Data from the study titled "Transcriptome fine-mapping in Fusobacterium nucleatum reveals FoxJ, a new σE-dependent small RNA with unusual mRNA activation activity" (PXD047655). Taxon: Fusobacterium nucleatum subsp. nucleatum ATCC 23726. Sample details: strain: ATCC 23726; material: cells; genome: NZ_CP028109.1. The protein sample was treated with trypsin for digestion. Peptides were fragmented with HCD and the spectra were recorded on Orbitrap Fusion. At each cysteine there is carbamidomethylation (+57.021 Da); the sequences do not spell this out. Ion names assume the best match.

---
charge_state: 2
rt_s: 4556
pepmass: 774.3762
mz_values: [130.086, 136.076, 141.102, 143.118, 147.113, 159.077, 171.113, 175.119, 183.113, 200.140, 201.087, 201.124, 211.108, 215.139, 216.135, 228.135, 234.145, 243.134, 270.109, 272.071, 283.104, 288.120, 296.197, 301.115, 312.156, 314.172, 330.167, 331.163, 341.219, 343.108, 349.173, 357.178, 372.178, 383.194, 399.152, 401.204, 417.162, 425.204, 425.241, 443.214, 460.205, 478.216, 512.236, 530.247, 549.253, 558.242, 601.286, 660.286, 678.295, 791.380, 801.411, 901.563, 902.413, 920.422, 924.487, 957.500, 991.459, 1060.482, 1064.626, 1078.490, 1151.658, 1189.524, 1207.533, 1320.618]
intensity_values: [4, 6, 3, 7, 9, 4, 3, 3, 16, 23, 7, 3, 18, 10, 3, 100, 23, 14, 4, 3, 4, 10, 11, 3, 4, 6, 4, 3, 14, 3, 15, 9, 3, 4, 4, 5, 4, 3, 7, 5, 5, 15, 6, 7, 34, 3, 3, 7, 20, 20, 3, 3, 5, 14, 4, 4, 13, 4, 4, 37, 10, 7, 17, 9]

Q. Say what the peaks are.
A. 147.113 = y(1), 234.145 = y(2), 349.173 = y(3), 478.216 = y(4), 549.253 = y(5), 678.295 = y(6), 791.380 = y(7), 920.422 = y(8), 991.459 = y(9), 1078.490 = y(10), 1207.533 = y(11), 1320.618 = y(12), 228.135 = b(2), 341.219 = b(3), 130.086 = y(1)-NH3, 216.135 = y(2)-H2O, 331.163 = y(3)-H2O, 460.205 = y(4)-H2O, 660.286 = y(6)-H2O, 902.413 = y(8)-H2O, 1060.482 = y(10)-H2O, 1189.524 = y(11)-H2O, 211.108 = b(2)-NH3, 200.140 = a(2), 159.077 = internal SA, 201.087 = internal AE, 215.139 = internal LE-CO, 243.134 = internal LE, 270.109 = internal ESA-H2O, 288.120 = internal ESA, 312.156 = internal LES-H2O, 314.172 = internal AEL, 330.167 = internal LES, 357.178 = internal NLE, 372.178 = internal ELE, 401.204 = internal LESA, 417.162 = internal ESAE, 443.214 = internal AELE

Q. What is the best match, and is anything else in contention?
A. INLESAELEAEDSK (0.99)